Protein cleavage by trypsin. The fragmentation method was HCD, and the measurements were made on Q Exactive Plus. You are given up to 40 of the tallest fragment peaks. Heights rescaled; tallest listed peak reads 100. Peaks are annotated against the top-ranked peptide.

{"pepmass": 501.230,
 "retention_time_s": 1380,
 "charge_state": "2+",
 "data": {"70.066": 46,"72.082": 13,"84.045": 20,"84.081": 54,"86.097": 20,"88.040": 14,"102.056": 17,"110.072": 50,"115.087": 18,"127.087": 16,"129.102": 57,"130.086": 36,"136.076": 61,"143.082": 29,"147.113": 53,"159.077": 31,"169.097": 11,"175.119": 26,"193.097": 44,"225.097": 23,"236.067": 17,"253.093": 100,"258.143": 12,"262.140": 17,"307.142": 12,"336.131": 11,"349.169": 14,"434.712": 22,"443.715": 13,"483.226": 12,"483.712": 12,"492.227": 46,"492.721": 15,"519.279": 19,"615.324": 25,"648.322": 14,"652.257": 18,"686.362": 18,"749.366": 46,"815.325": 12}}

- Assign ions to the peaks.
  147.113 (y1) | 262.140 (y2) | 349.169 (y3) | 519.279 (y5) | 648.322 (y6) | 749.366 (y7) | 443.715 (y8++) | 253.093 (b2) | 129.102 (y1-H2O) | 130.086 (y1-NH3) | 434.712 (y8-H2O++) | 336.131 (b3-H2O) | 88.040 (a1) | 225.097 (a2) | 492.227 (prec-H2O++) | 492.721 (prec-NH3++) | 258.143 (int GLS) | 84.045 (immonium E-H2O) | 84.081 (immonium K-NH3) | 86.097 (immonium L/I) | 102.056 (immonium E) | 110.072 (immonium H)

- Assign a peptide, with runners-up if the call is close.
    DHTEGLSDK (prob. 99%)